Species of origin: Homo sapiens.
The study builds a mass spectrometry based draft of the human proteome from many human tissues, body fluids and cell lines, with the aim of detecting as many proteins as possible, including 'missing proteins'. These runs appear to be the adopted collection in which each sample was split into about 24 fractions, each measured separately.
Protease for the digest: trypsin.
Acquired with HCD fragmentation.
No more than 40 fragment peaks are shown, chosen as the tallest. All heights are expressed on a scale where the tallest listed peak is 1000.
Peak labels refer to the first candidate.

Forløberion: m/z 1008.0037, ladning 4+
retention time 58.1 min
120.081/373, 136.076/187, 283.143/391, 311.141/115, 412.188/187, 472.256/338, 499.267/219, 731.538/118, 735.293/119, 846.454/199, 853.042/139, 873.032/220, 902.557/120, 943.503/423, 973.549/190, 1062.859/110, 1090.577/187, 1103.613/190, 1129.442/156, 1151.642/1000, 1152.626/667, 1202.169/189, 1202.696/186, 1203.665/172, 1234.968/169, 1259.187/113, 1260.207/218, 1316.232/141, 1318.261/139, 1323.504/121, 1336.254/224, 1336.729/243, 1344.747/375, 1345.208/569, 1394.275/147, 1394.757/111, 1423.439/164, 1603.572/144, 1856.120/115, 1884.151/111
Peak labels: 120.081 immonium F, 136.076 immonium Y, 283.143 a2, 311.141 b2, 412.188 b3, 472.256 y8^2, 499.267 y4, 846.454 y7, 943.503 y8, 1090.577 y9, 1151.642 y19^2, 1202.169 y20^2, 1203.665 y10, 1259.187 y21^2, 1316.232 y22^2, 1344.747 y23^2, 1394.275 y24^2
Rank 1: FYTEDGNWDLVGNNTPIFFIRDPILFPSFIHSQK picked at isotope +1
Chance of being right: 35%
Close rivals: FYTEDGNWDLVGN[Deamidated]NTPIFFIRDPILFPSFIHSQK [35%]; FYTEDGN[Deamidated]WDLVGNNTPIFFIRDPILFPSFIHSQK [10%]; FYTEDGNWDLVGNN[Deamidated]TPIFFIRDPILFPSFIHSQK [5%]
Taxon: Homo sapiens